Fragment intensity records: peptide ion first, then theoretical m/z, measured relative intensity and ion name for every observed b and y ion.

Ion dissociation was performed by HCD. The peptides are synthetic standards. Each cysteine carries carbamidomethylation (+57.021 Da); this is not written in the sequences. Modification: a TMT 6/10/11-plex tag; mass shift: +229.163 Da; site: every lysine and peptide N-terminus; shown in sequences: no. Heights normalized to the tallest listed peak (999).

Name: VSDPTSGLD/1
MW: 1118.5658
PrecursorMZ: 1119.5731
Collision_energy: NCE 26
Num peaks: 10
329.239 80 b1
416.271 50 b2
531.298 999 b3
589.283 90 y6
628.350 10 b4
729.398 80 b5
791.342 20 y8
816.430 90 b6
873.452 90 b7
986.536 290 b8

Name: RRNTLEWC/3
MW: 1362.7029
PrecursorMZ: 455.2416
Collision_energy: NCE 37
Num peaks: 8
179.048 519 y1
271.690 40 b2++
328.711 40 b3++
365.128 30 y2
379.235 60 b4++
435.777 100 b5++
500.298 999 b6++
593.338 50 b7++

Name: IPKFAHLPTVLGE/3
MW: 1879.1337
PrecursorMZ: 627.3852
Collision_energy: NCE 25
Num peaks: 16
148.060 60 y1
205.082 120 y2
318.166 100 y3
343.254 50 b1
417.234 20 y4
508.339 40 b5++
576.868 260 b6++
615.335 260 y6
633.410 999 b7++
681.937 10 b8++
728.419 40 y7
732.461 80 b9++
769.451 30 y12++
781.995 270 b10++
838.537 120 b11++
867.048 50 b12++

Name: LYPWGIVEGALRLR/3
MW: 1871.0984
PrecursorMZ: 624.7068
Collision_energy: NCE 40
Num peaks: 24
175.119 310 y1
288.203 90 y2
343.227 170 y6++
343.254 360 b1
407.748 60 y7++
444.304 30 y3
457.283 100 y8++
506.318 999 b2
542.335 30 y10++
557.388 30 y4
635.375 40 y11++
683.901 360 y12++
685.447 190 y6
765.433 130 y13++
789.450 90 b4
792.959 50 b12++
814.489 180 y7
846.471 779 b5
913.558 140 y8
959.555 170 b6
1058.624 30 b7
1083.663 100 y10
1269.743 40 y11
1366.795 50 y12

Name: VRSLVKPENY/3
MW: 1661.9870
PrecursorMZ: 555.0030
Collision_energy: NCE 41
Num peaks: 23
182.081 441 y1
243.174 441 b2++
286.690 323 b3++
296.124 411 y2
329.239 617 b1
343.232 147 b4++
392.766 176 b5++
425.167 59 y3
522.219 558 y4
571.395 881 b6++
572.372 147 b3
589.835 59 y8++
619.921 59 b7++
667.885 59 y9++
684.442 323 b8++
685.456 264 b4
741.464 176 b9++
784.524 999 b5
879.477 382 y5
978.546 88 y6
1091.630 59 y7
1178.662 88 y8
1334.763 88 y9

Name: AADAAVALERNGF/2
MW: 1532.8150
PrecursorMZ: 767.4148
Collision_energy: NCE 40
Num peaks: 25
166.086 60 y1
223.108 60 y2
301.207 490 b1
337.151 50 y3
372.244 220 b2
453.246 70 y8++
487.271 939 b3
493.252 340 y4
558.308 400 b4
599.343 70 b10++
622.294 50 y5
629.346 999 b5
656.365 20 b11++
684.875 20 b12++
728.414 470 b6
735.378 50 y6
799.451 450 b7
806.416 110 y7
905.484 70 y8
912.535 70 b8
976.521 90 y9
1041.578 50 b9
1047.558 480 y10
1162.585 70 y11
1233.622 100 y12

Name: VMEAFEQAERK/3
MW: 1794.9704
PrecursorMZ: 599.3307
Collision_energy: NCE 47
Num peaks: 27
266.692 270 y2++
329.239 999 b1
331.213 40 y3++
366.732 60 y4++
376.276 979 y1
430.761 230 y5++
460.279 480 b2
495.283 30 y6++
532.377 80 y2
568.817 20 y7++
589.322 969 b3
604.335 80 y8++
660.359 839 b4
668.857 40 y9++
710.858 10 b10++
732.457 40 y4
734.377 110 y10++
807.427 280 b5
860.515 40 y5
936.470 160 b6
989.558 50 y6
1064.528 40 b7
1136.626 60 y7
1207.663 60 y8
1264.608 20 b9
1336.706 30 y9
1467.746 40 y10

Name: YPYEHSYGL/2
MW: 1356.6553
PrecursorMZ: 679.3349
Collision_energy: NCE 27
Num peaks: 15
189.123 40 y2
352.187 70 y3
393.234 120 b1
439.219 60 y4
460.229 539 b5++
503.745 999 b6++
576.278 649 y5
585.277 300 b7++
613.788 579 b8++
653.350 60 b3
705.320 30 y6
782.392 300 b4
919.451 160 b5
965.436 40 y8
1006.483 50 b6

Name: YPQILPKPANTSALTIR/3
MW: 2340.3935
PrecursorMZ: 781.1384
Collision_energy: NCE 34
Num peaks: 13
175.119 230 y1
393.234 922 b1
618.345 154 b3
649.915 538 b7++
731.429 307 b4
749.451 845 y12++
805.993 230 y13++
844.513 230 b5
862.535 77 y14++
920.540 77 b13++
975.091 999 y16++
1043.584 461 y10
1497.895 230 y12

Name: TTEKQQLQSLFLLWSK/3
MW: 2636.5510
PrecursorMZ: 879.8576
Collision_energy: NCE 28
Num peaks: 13
376.276 333 y1
463.308 500 y2
644.387 333 b7++
649.387 833 y3
708.417 333 b8++
751.933 166 b9++
762.471 333 y4
808.475 666 b10++
875.555 333 y5
882.009 833 b11++
938.551 999 b12++
995.093 666 b13++
1022.624 166 y6

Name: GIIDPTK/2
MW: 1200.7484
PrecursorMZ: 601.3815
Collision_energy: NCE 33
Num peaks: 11
287.192 60 b1
376.276 90 y1
400.276 150 b2
477.323 20 y2
513.360 100 b3
574.376 999 y3
628.387 889 b4
689.403 80 y4
802.487 60 y5
826.487 10 b6
915.571 10 y6